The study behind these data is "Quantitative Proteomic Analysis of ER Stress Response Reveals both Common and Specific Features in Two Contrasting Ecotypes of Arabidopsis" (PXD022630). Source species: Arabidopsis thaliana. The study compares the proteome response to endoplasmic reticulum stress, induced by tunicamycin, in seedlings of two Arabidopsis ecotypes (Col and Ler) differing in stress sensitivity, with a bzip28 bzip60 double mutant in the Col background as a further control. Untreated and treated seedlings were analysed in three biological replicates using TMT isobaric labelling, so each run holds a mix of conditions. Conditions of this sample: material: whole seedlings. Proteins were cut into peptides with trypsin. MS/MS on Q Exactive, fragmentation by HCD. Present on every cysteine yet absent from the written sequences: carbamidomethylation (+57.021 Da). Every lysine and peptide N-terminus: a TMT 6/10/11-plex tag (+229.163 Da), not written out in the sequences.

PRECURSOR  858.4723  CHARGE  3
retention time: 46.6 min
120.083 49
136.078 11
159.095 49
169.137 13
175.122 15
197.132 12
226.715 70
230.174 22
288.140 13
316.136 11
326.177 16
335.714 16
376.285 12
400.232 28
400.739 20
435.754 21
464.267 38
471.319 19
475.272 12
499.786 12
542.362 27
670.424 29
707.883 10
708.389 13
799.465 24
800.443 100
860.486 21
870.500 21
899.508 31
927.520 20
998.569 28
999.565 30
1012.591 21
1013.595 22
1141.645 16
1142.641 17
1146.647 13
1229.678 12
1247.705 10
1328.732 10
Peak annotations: y1 at 175.122; y5 at 475.272; y8 at 800.443; y9 at 899.508; y10 at 1012.591; y11 at 1141.645; b3 at 471.319; b4 at 542.362; b5 at 670.424; b6 at 799.465; b7 at 870.500; b8 at 927.520; b9 at 998.569; b11-NH3 at 1229.678; internal VP-CO at 169.137; internal VP at 197.132; internal TW at 288.140; internal WE at 316.136; internal PVE at 326.177; immonium F at 120.083; immonium W at 159.095; whole tag at 230.174; b9 isotope at 999.565; y10 isotope at 1013.595; y11 isotope at 1142.641
Leading candidate: GIAAQEAGAFTWEIVPVEVSGGR
Probability correct: 99%
Next best: none
Modifications: only the fixed ones
Formula: C113[13C]4H182N29[15N]O35
Monoisotopic mass: 2572.3488 Da
Precursor error: +18.0 ppm
Share of listed intensity explained: 67%
Backbone bonds with an ion: 13 of 22
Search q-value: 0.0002
Observed mass: 2572.395 Da